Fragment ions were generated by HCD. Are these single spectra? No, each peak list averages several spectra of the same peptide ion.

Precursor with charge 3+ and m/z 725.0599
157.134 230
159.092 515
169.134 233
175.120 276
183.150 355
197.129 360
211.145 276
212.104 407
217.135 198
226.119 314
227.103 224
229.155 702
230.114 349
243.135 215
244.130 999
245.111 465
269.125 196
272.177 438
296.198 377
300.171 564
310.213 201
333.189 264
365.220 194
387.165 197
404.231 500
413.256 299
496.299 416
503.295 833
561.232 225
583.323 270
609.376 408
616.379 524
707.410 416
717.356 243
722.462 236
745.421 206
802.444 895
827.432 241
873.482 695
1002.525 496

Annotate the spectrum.
m/z 175.120: y1
m/z 333.189: y3
m/z 404.231: y4
m/z 503.295: y5
m/z 616.379: y6
m/z 745.421: y7
m/z 802.444: y8
m/z 873.482: y9
m/z 1002.525: y10
m/z 717.356: y14++
m/z 300.171: b2
m/z 413.256: b3
m/z 609.376: b5-H2O
m/z 722.462: b6-H2O
m/z 272.177: a2
m/z 183.150: internal IP-CO
m/z 211.145: internal IP
m/z 212.104: internal PN
m/z 230.114: internal ASA
m/z 243.135: internal EI
m/z 269.125: internal PNG
m/z 561.232: internal PNGYE
m/z 159.092: immonium W

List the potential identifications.
1. WLILTIPNGYEAGEIVASAR | firm